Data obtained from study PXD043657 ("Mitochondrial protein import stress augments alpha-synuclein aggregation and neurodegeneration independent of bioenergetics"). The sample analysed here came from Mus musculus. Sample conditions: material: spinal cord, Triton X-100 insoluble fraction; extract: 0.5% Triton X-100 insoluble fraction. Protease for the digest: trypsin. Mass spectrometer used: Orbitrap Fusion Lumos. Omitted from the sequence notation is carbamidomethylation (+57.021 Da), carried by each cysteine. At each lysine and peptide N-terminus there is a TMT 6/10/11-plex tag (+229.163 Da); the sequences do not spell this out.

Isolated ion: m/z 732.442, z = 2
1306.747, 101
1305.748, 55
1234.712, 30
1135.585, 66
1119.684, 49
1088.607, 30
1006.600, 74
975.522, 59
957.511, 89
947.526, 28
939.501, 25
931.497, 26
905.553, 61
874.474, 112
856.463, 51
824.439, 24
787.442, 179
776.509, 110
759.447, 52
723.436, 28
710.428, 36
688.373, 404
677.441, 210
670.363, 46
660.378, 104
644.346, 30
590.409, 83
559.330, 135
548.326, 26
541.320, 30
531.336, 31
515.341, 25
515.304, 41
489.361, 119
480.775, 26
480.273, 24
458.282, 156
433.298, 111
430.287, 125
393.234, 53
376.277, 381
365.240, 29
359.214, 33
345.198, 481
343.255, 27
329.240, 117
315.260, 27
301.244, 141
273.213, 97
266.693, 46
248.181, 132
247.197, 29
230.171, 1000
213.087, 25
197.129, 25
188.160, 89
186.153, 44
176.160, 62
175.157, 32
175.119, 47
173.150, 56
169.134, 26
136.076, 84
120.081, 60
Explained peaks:
376.277 y1
489.361 y2
590.409 y3
677.441 y4
776.509 y5
905.553 y6
1006.600 y7
1119.684 y8
345.198 b1
458.282 b2
559.330 b3
688.373 b4
787.442 b5
874.474 b6
975.522 b7
1088.607 b8
541.320 b3-H2O
670.363 b4-H2O
856.463 b6-H2O
957.511 b7-H2O
430.287 a2
531.336 a3
660.378 a4
759.447 a5
947.526 a7
723.436 precursor-H2O²⁺
230.171 whole tag
Likeliest peptide: DLTEVSTLK, confident
Protein: DCC-interacting protein 13-beta (Appl2, Q8K3G9)
Location: 122-130
Organism: Mus musculus
Order not fixed by the main ion series: none